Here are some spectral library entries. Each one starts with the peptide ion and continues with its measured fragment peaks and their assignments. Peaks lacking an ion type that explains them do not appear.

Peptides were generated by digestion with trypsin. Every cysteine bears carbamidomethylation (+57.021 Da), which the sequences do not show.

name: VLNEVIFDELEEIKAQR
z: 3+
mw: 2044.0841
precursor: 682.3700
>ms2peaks
(175.12,17) = y1+
(185.17,100) = a2+
(200.14,3) = internal-KA
(201.12,8) = internal-EV-CO
(213.16,40) = b2+
(216.10,14) = internal-NE-CO
(226.08,12) = internal-NE-H2O
(228.13,18) = internal-LN
(229.12,8) = internal-EV
(244.09,50) = internal-NE
(303.18,9) = y2+
(327.20,15) = b3+
(343.16,58) = internal-NEV
(357.18,13) = internal-LNE
(374.21,27) = y3+
(376.19,6) = internal-IFD
(392.14,9) = internal-FDE
(428.25,4) = a4+
(439.22,10) = b4-NH3+
(456.25,26) = b4+
(502.31,23) = y4+
(505.23,7) = internal-IFDE
(549.30,3) = y9-H2O++
(555.32,7) = b5+
(558.30,11) = y9++
(615.40,18) = y5+
(615.82,23) = y10++
(676.37,3) = prec-H2O+++
(689.35,63) = y11++
(744.43,23) = y6+
(745.90,60) = y12++
(795.43,27) = y13++
(859.94,10) = y14++
(873.48,36) = y7+
(908.45,3) = y15-NH3++
(916.97,25) = y15++
(986.56,23) = y8+
(1115.61,20) = y9+
(1213.60,3) = y10-NH3+
(1230.63,35) = y10+
(1377.70,47) = y11+
(1490.79,23) = y12+
Confidence in the match: very strong, 99%

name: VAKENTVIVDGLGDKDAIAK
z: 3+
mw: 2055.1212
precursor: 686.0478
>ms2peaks
(143.12,38) = a2+
(147.11,100) = y1+
(171.11,38) = b2+
(200.14,59) = y2-H2O+
(201.12,37) = y2-NH3+
(218.15,69) = y2+
(228.13,48) = internal-GLG
(428.25,47) = b4+
(494.27,42) = y10++
(643.33,43) = b6+
(653.02,43) = y19+++
(742.41,53) = b7+
(814.94,30) = y16++
(817.45,91) = y8+
(855.49,30) = b8+
(870.95,28) = y17-NH3++
(879.46,67) = y17++
(943.51,32) = y18++
(987.55,55) = y10+
(1102.58,61) = y11+
(1201.64,38) = y12+
(1314.72,37) = y13+
Confidence in the match: very strong, 99%

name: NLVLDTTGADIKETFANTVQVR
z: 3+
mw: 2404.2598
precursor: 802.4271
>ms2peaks
(175.12,39) = y1+
(200.14,100) = a2+
(228.13,79) = b2+
(327.20,64) = b3+
(716.39,15) = y6+
(787.45,21) = y7+
(875.45,18) = y16++
(925.99,25) = y17++
(934.51,22) = y8+
(983.50,44) = y18++
(1035.55,21) = y9+
(1040.04,81) = y19++
(1089.58,52) = y20++
(1164.60,34) = y10+
(1292.70,28) = y11+
Confidence in the match: very strong, 99%

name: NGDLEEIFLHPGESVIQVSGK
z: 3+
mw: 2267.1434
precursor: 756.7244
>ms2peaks
(172.07,52) = b2+
(270.07,13) = b3-NH3+
(287.10,57) = b3+
(291.17,19) = y3+
(372.19,11) = internal-QVSG
(619.33,16) = y12++
(749.41,26) = y14++
(805.95,25) = y15++
(870.47,28) = y16++
(934.99,28) = y17++
(991.54,23) = y18++
(1003.54,14) = y10+
(1100.60,100) = y11+
(1168.56,23) = b10+
(1237.67,17) = y12+
Confidence in the match: very strong, 99%

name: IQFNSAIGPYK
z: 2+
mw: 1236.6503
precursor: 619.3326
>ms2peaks
(86.10,100) = imm(L/I)
(101.07,6) = imm(Q)
(120.08,18) = imm(F)
(129.10,39) = y1-H2O+
(130.09,7) = y1-NH3+
(136.08,27) = imm(Y)
(147.11,18) = y1+
(225.12,14) = b2-NH3+
(242.15,27) = b2+
(407.23,5) = y3+
(464.25,23) = y4+
(553.78,7) = y10-H2O++
(577.34,7) = y5+
(735.40,5) = y7+
(849.45,10) = y8+
(996.51,32) = y9+
(1107.55,5) = y10-NH3+
Confidence in the match: very strong, 99%